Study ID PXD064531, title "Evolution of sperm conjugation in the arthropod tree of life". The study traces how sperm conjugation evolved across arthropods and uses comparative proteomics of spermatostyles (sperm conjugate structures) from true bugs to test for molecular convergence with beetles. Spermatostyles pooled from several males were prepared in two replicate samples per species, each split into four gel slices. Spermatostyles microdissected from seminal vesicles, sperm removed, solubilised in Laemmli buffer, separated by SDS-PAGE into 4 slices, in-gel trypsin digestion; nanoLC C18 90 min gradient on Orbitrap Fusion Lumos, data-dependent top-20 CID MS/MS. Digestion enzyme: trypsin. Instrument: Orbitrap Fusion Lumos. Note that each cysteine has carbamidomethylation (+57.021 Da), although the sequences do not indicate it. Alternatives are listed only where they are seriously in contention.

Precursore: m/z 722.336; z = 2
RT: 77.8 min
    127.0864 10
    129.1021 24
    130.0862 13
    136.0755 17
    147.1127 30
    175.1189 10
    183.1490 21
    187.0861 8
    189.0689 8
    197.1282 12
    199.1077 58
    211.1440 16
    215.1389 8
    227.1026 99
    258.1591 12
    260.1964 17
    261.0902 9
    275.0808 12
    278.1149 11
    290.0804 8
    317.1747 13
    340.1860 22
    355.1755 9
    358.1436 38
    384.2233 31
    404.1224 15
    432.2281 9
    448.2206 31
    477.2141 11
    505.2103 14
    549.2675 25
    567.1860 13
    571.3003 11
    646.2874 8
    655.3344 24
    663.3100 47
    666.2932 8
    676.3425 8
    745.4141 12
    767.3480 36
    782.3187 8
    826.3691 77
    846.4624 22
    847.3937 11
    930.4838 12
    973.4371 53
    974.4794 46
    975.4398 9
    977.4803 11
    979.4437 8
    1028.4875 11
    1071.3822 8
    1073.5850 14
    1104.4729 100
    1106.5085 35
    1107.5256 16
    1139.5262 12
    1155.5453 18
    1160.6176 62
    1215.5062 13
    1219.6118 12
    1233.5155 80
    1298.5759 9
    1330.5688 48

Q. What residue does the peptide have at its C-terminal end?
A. Lysine, written K.

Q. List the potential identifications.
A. IPEMFYNCEIK
ID confidence: firm

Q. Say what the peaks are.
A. 129.10 y1-H2O | 130.09 y1-NH3 | 136.08 Y immonium | 147.11 y1 | 183.15 a2 | 211.14 b2 | 260.20 y2 | 340.19 b3 | 358.14 int. PEM | 404.12 int. NCE | 505.21 int. PEMF | 549.27 y4 | 567.19 int. YNCE | 646.29 y5-NH3 | 663.31 y5 | 782.32 int. PEMFYN | 826.37 y6 | 973.44 y7 | 1104.47 y8 | 1215.51 y9-H2O | 1233.52 y9 | 1330.57 y10
Looks chimeric with: IAVEHGCPLEIVAVNDPGM(ox)K/3 at m/z 722.36, with 448.22 y4 | 767.35 b7 | 847.39 y8 | 977.48 b9 | 1219.61 b11